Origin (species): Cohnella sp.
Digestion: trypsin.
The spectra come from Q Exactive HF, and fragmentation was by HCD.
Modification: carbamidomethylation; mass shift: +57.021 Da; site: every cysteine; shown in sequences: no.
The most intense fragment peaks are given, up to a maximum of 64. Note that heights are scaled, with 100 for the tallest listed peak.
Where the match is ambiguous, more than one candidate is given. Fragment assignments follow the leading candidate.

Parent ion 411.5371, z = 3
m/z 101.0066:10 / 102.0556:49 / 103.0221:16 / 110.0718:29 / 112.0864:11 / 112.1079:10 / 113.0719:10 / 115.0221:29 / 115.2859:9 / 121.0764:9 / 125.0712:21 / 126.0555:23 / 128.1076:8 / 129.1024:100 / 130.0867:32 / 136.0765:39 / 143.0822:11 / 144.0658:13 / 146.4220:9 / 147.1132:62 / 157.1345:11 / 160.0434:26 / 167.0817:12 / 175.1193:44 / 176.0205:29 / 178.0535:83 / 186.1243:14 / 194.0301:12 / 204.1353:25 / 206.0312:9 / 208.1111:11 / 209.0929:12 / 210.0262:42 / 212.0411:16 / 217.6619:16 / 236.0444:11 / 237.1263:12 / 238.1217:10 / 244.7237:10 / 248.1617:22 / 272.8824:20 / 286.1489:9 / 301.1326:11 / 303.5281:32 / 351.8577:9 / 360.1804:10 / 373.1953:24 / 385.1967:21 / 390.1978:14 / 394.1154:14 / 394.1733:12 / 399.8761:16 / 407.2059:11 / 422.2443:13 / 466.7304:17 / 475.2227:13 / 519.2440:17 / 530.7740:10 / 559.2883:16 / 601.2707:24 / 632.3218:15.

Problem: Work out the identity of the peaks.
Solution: y(1) at 147.1132, y(2) at 204.1353, y(4) at 390.1978, y(5) at 519.2440, y(6) at 632.3218, y(7)^2 at 385.1967, y(8)^2 at 466.7304, y(9)^2 at 530.7740, y(10)^2 at 559.2883, y(10)^3 at 373.1953, b(5) at 601.2707, y(1)-H2O at 129.1024, y(1)-NH3 at 130.0867, y(2)-H2O at 186.1243, imm E at 102.0556, imm H at 110.0718, imm Y at 136.0765

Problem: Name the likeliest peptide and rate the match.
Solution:
1. DGKYHLEGEGK: 0.99